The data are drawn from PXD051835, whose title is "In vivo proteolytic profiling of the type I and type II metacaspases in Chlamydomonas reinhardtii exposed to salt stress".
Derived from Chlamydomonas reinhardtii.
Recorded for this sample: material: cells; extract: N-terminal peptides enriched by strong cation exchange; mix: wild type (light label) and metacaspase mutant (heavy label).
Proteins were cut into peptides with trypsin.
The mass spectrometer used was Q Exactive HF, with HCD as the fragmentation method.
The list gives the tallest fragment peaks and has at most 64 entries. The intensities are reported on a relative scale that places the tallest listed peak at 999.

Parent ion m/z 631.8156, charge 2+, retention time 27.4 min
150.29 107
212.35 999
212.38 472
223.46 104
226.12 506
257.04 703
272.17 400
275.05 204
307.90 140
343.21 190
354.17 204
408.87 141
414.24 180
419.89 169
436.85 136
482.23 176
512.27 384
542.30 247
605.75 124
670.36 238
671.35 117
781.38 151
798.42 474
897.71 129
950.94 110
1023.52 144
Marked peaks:
* 272.17 = y2
* 343.21 = y3
* 414.24 = y4
* 542.30 = y5
* 670.36 = y6
* 798.42 = y7
* 1023.52 = y9
* 512.27 = y9^2+
* 781.38 = y7-NH3
* 354.17 = internal-QPQ
* 482.23 = internal-QPQQ
Proposed sequence: (pyro)-QQPQQQQAAPR [secure]
Formula: C52H83N19O18 | Precursor mass error: +0.2 ppm | Bonds covered: 7 of 10 | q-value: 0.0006